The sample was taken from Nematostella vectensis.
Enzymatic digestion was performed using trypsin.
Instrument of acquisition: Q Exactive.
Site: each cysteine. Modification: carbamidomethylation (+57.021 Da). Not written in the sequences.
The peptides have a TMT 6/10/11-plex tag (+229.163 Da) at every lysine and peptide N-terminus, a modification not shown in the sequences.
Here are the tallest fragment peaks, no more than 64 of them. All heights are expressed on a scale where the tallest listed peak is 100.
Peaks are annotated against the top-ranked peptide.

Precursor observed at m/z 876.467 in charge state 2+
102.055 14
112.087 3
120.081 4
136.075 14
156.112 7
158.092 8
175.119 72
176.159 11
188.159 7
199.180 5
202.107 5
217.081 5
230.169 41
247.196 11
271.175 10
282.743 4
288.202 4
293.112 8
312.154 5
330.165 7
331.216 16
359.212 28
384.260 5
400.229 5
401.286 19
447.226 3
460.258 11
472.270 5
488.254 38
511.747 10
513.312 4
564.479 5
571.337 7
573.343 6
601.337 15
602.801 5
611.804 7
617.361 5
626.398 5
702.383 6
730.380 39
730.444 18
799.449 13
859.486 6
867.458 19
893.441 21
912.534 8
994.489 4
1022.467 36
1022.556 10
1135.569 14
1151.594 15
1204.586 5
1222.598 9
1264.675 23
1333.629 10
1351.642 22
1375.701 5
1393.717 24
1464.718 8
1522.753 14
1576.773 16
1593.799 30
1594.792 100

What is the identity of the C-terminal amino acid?
The residue is arginine (R).

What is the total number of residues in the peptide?
12 residues in total.

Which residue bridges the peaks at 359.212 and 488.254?
Subtraction gives 129.042, which matches the residue mass of glutamate (E) (129.043).

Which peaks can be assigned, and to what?
175.119 (y1) | 288.202 (y2) | 401.286 (y3) | 617.361 (y5) | 730.444 (y6) | 859.486 (y7) | 1022.556 (y8) | 1151.594 (y9) | 1264.675 (y10) | 1393.717 (y11) | 359.212 (b1) | 488.254 (b2) | 601.337 (b3) | 730.380 (b4) | 893.441 (b5) | 1135.569 (b7) | 1222.598 (b8) | 1351.642 (b9) | 1464.718 (b10) | 158.092 (y1-NH3) | 271.175 (y2-NH3) | 384.260 (y3-NH3) | 1375.701 (y11-H2O) | 1204.586 (b8-H2O) | 1333.629 (b9-H2O) | 331.216 (a1) | 460.258 (a2) | 573.343 (a3) | 702.383 (a4) | 867.458 (precursor-H2O^2) | 217.081 (SE internal) | 293.112 (EY internal) | 312.154 (ELS-H2O internal) | 330.165 (ELS internal) | 102.055 (E immonium) | 112.087 (R-NH3 immonium) | 136.075 (Y immonium) | 230.169 (tag ion)

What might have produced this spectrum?
EELEYELSELIR
Confidence: firm

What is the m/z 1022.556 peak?
Ion: y8. m/z: 1022.556. Corresponds to the last 8 residues (YELSELIR), charge 1+.

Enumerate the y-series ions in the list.
y1, y2, y3, y5, y6, y7, y8, y9, y10 and y11.

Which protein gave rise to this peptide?
Uncharacterized protein (NEMVEDRAFT_v1g238811, A7RJV1), residues 194 to 205.